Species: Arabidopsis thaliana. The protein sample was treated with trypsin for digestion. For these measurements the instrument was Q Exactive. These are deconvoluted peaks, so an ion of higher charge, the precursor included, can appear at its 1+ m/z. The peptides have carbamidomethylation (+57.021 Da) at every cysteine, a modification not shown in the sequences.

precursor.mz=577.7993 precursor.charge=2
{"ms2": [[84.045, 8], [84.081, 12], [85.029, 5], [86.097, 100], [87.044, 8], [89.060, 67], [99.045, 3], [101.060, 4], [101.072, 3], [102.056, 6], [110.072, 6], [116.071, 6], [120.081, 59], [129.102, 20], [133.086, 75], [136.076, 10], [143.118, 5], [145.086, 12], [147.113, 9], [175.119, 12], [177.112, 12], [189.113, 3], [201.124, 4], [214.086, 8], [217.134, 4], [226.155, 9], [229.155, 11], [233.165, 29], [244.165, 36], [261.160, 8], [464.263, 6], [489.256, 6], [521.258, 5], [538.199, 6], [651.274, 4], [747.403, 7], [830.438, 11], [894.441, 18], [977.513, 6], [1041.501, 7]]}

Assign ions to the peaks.
84.045 (imm. E-H2O), 84.081 (imm. K-NH3), 86.097 (imm. L/I), 102.056 (imm. E), 120.081 (imm. F), 129.102 (y1-H2O), 147.113 (y1), 226.155 (y2-H2O), 233.165 (a2), 244.165 (y2), 261.160 (b2), 489.256 (y8-CH4SO²⁺), 521.258 (y8²⁺), 538.199 (internal FM(+15.99)EN), 747.403 (y6), 830.438 (y7-CH4SO), 894.441 (y7), 977.513 (y8-CH4SO), 1041.501 (y8)

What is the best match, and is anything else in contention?
IFM(+15.99)ENFLPK
Confidence: very strong, 99%
Competing matches: none found

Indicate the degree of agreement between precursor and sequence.
theoretical_mz=577.7994; error=-0.1 ppm.

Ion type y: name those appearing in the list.
y1, y2, y6, y7 and y8.

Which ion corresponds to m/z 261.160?
You are looking at b2 at m/z 261.160, which corresponds to the first 2 residues (IF), charge 1+.

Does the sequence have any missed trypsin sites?
No site was missed.